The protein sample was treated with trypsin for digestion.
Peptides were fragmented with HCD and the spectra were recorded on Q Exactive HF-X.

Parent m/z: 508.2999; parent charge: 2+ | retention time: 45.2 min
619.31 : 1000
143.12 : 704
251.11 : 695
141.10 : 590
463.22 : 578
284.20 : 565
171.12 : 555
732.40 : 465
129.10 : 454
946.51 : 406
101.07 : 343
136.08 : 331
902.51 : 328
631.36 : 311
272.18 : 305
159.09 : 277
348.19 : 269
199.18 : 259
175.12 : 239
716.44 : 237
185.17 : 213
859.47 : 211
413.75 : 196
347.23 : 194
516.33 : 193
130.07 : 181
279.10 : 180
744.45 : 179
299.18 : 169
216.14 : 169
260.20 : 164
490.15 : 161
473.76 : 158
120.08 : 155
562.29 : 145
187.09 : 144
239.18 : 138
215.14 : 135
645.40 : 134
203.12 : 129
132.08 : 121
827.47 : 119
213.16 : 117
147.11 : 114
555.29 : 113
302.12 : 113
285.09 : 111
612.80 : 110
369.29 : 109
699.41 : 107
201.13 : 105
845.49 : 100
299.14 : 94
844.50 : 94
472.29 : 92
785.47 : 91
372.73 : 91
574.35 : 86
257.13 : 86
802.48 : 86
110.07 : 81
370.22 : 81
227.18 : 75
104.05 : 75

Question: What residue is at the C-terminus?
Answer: K, lysine.

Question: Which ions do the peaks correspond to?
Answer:
147.11	y1 +K
348.19	y4 +GSG
463.22	y5 +N[+0.9840]
562.29	y6 +V
619.31	y7 +G
732.40	y8 +I
845.49	y9 +L
902.51	y10 +G
171.12	b2 +IG
284.20	b3 +L
129.10	y1-H2O
827.47	y9-H2O
143.12	a2

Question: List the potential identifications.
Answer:
- IGLIGVN[+0.9840]GSGK (confidence 0.98)

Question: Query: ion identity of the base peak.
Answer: m/z 619.31 is assigned as y7, that is, the last 7 residues (GVNGSGK), charge 1+.